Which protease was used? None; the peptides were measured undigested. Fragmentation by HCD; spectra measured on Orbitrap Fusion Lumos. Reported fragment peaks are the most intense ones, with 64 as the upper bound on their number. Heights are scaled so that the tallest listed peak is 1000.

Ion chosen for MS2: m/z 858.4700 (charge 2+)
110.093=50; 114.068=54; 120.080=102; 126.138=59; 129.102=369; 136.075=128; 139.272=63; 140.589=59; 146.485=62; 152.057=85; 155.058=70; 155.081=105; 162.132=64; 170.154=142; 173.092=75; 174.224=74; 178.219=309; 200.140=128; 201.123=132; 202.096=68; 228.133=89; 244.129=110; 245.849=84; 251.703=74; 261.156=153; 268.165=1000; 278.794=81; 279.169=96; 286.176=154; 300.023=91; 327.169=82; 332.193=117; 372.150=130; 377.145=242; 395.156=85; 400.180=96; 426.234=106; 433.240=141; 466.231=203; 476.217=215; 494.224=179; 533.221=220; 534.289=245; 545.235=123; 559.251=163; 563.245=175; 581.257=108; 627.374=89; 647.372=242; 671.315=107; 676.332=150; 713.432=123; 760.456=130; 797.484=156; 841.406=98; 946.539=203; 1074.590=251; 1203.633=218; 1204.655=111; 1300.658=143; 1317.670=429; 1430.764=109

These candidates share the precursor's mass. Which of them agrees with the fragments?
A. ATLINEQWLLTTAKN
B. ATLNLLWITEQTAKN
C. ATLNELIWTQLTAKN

A, ATLINEQWLLTTAKN. Ion types: b and y; matched: 13 for A, 7 for B and 7 for C.

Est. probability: 0.99
Fragment assignments:
155.08,b2-H2O
173.09,b2
200.14,internal AK
228.13,internal IN
244.13,y2-NH3
261.16,y2
268.17,b3-H2O
286.18,b3
332.19,y3
372.15,internal NEQ
433.24,y4
534.29,y5
647.37,y6
760.46,y7
946.54,y8
1074.59,y9
1203.63,y10
1300.66,y11-NH3
1317.67,y11
1430.76,y12